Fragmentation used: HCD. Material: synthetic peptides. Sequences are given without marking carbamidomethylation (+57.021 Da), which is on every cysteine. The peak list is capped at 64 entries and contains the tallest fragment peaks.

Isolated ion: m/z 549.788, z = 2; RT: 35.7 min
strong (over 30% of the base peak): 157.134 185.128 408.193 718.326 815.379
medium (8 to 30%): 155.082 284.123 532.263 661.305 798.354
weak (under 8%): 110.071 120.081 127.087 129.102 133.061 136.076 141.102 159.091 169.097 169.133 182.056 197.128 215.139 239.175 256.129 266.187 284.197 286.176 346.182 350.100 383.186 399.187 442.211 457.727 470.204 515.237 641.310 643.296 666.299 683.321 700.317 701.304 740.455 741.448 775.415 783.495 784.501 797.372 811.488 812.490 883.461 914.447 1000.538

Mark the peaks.
133.061 -> y2 +GG, 346.182 -> y4 +GR, 532.263 -> y5 +W, 661.305 -> y6 +E, 718.326 -> y7 +G, 815.379 -> y8 +P, 408.193 -> y8^2, 914.447 -> y9 +V, 457.727 -> y9^2, 185.128 -> b2 +AL, 284.197 -> b3 +V, 515.237 -> y5-NH3, 643.296 -> y6-H2O, 700.317 -> y7-H2O, 701.304 -> y7-NH3, 797.372 -> y8-H2O, 798.354 -> y8-NH3, 399.187 -> y8-H2O^2, 266.187 -> b3-H2O, 157.134 -> a2, 127.087 -> internal-PG-CO, 155.082 -> internal-PG, 169.133 -> internal-VP-CO, 197.128 -> internal-VP, 284.123 -> internal-PGE, 470.204 -> internal-PGEW, 683.321 -> internal-PGEWGR, 159.091 -> immonium W

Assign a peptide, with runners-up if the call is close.
ALVPGEWGRGG
Probability correct: 99%
Close rivals: none close

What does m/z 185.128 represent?
m/z 185.128, ion b2, the first 2 residues (AL), charge 1+.